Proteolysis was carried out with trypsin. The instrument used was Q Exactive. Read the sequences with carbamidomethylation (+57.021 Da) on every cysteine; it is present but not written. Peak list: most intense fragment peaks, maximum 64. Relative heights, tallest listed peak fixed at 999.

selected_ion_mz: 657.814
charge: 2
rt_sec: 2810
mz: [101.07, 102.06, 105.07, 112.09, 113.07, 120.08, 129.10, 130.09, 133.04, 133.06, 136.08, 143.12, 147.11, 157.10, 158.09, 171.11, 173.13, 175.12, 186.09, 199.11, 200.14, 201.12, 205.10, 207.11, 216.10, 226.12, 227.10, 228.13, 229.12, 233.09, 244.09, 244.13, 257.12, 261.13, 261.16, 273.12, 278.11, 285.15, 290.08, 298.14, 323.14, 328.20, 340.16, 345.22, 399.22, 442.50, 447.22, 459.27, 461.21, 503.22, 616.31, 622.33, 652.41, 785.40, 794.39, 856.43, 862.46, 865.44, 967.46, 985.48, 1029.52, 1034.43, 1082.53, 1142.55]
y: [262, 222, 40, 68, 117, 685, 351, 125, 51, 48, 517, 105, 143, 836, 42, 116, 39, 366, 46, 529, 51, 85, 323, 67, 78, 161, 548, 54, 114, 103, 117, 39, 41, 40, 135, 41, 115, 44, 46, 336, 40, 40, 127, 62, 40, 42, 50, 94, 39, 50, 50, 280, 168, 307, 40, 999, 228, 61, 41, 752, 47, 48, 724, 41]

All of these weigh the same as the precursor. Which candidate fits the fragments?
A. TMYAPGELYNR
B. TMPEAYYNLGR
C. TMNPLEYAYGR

Candidate B.

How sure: very strong, 99%
Assignments:
mz,ion
175.12,y1+
345.22,y3+
459.27,y4+
622.33,y5+
785.40,y6+
856.43,y7+
985.48,y8+
1082.53,y9+
233.09,b2+
158.09,y1-NH3+
328.20,y3-NH3+
967.46,y8-H2O+
205.10,a2+
143.12,int. LG-CO
171.11,int. LG
199.11,int. PE-CO
200.14,int. NL-CO
227.10,int. PE
228.13,int. NL
278.11,int. YN
285.15,int. NLG
298.14,int. PEA
461.21,int. PEAY
102.06,immonium E
112.09,immonium R-NH3
136.08,immonium Y